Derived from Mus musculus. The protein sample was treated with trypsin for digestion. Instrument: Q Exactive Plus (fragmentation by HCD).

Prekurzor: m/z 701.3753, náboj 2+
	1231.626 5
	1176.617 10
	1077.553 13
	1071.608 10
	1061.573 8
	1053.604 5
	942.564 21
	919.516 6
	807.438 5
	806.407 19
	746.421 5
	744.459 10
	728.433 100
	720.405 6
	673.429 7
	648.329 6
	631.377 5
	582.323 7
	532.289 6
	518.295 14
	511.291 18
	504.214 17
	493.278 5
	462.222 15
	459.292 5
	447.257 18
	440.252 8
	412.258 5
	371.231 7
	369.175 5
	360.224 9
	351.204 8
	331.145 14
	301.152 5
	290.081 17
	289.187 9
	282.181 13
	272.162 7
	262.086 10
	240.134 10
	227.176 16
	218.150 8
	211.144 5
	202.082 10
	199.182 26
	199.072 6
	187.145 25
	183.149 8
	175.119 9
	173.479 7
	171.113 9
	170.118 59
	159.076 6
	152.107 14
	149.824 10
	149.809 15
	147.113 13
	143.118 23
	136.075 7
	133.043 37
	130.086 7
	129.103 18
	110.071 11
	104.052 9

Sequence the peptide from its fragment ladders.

At charge 2+, a precursor m/z of 701.3753 gives a neutral mass of 1400.736 Da.

The y-ion series, read from the C-terminus, with a start of 19.018 (water plus a proton):
y1 147.113: +128.095 = K
y2 218.150: +71.037 = A
y3 289.187: +71.037 = A
y4 360.224: +71.037 = A
y5 447.257: +87.033 = S
y6 518.295: +71.038 = A
y7 631.377: +113.082 = L/I
y8 728.433: +97.056 = P
y ion 942.564: +214.131 = possibly L/I + T
y ion 1071.608: +129.044 = E
y ion 1231.626: +160.018 = C(+57.02)
Interval from the last y ion to the full peptide (MH+): 170.12 = possibly A + V, or G + L/I

b ions in order from the N-terminus, measured from a proton (1.007):
b2 171.113: +170.106 = possibly A + V, or G + L/I
b3 331.145: +160.032 = C(+57.02)

The steps fix <gap 170.106>C[Carbamidomethyl]E<gap 214.131>PLASAAAK, where a mass stands for residues that they leave open. Leu and Ile weigh the same, so both are written L.

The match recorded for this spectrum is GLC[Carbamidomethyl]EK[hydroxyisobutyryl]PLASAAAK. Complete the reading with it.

GL accounts for the 170.106 gap (calc. 170.106).
K[hydroxyisobutyryl] accounts for the 214.131 gap (calc. 214.132).
The peptide's calculated mass is 1400.733 Da.

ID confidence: highly likely
Assigned peaks: y1-H2O at 129.103 | y1-NH3 at 130.086 | imm(C(cam)) at 133.043 | a2 at 143.118 | y1 at 147.113 | b2 at 171.113 | y2 at 218.150 | y3-NH3 at 272.162 | PLA internal at 282.181 | y3 at 289.187 | ASAA internal at 301.152 | b3 at 331.145 | y4 at 360.224 | PLASA internal at 440.252 | y5 at 447.257 | C[Carbamidomethyl]EK[hydroxyisobutyryl] internal at 504.214 | PLASAA internal at 511.291 | y6 at 518.295 | y7 at 631.377 | y8 at 728.433 | y9 at 942.564 | y10-H2O at 1053.604 | y10 at 1071.608 | y11 at 1231.626